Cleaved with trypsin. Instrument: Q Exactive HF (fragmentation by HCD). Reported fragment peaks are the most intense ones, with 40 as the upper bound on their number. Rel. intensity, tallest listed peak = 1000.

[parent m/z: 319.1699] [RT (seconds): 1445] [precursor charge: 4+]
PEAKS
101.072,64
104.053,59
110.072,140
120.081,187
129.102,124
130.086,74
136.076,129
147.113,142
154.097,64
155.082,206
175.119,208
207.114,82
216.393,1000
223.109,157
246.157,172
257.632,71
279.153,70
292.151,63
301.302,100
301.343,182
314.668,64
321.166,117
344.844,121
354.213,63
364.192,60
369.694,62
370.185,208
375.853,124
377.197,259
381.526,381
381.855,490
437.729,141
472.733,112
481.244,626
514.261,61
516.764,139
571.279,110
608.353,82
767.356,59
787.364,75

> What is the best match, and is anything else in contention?
IQASFRGHMAR
Certainty: secure

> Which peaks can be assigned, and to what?
| m/z | ion |
|---|---|
| 481.244 | y8++ |
| 377.197 | y3 |
| 175.119 | y1 |
| 120.081 | Imm-F |
| 246.157 | y2 |
| 437.729 | y7++ |
| 110.072 | Imm-H |
| 516.764 | y9++ |
| 344.844 | y9+++ |
| 321.166 | y8+++ |
| 472.733 | y8-NH3++ |
| 571.279 | y5 |
| 257.632 | y4++ |
| 314.668 | parent-H2O++++ |
| 101.072 | Imm-Q |
| 292.151 | y7+++ |
| 514.261 | y4 |
| 364.192 | y6++ |
| 104.053 | Imm-M |

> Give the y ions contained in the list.
y1, y2, y3, y4, y5, y6, y7, y8 and y9.

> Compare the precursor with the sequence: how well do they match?
m/z (calc) = 319.1700; error = -0.4 ppm.

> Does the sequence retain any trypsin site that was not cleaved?
n = 1; after R6.